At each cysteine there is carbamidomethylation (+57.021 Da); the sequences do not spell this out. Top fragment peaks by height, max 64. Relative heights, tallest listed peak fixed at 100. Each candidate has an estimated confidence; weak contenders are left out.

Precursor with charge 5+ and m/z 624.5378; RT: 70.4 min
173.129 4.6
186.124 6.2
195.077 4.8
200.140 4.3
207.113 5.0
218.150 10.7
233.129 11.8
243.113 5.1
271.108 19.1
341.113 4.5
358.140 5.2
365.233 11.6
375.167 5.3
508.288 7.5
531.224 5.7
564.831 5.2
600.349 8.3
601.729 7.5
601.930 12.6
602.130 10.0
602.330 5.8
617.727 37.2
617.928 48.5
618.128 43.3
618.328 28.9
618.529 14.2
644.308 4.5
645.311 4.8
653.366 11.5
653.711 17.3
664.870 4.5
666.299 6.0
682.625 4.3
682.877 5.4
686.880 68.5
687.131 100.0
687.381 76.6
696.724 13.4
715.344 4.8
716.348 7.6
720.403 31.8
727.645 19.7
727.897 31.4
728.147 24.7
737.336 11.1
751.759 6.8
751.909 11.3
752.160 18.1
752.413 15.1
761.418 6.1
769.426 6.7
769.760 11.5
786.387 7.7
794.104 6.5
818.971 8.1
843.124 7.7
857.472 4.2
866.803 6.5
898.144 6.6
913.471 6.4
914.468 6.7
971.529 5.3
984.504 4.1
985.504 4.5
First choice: NPYPRNAFAELRITFEALAARSPPAFAK
Est. probability: 90%
Modifications: none; Theoretical neutral mass: 3117.6512 Da; Precursor error: +0.4 ppm; Cleavages seen: 11 of 27; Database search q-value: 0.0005; Organism: Drosophila melanogaster
Assigned peaks: 195.08: b2-NH3; 200.14: y2-H2O; 218.15: y2; 358.14: b3-NH3; 375.17: b3; 508.29: y10²⁺; 564.83: y11²⁺; 600.35: y12²⁺; 601.73: y27⁵⁺; 601.93: y27⁵⁺ iso1; 602.13: y27⁵⁺ iso2; 602.33: y27⁵⁺ iso3; 653.71: y18³⁺; 664.87: y13²⁺; 696.72: y19³⁺; 720.40: y20³⁺; 769.43: y21³⁺; 769.76: y21³⁺ iso1

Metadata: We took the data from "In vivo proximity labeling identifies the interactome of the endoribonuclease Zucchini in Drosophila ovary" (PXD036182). The sample was prepared from Drosophila melanogaster. TurboID proximity labeling in Drosophila ovaries was used to map the proximal proteome of the piRNA biogenesis endoribonuclease Zucchini (Zuc). Biotinylated peptides from ovaries expressing Zuc-TurboID were compared with a control TurboID construct, here a nuclear export signal (NES) TurboID. Conditions of this sample: material: ovary; genotype: transgenic Zucchini-TurboID; treatment: bait: Zucchini-TurboID; extract: streptavidin-enriched biotinylated peptides. Cleaved with trypsin. How were the spectra acquired? On Orbitrap Eclipse, using HCD.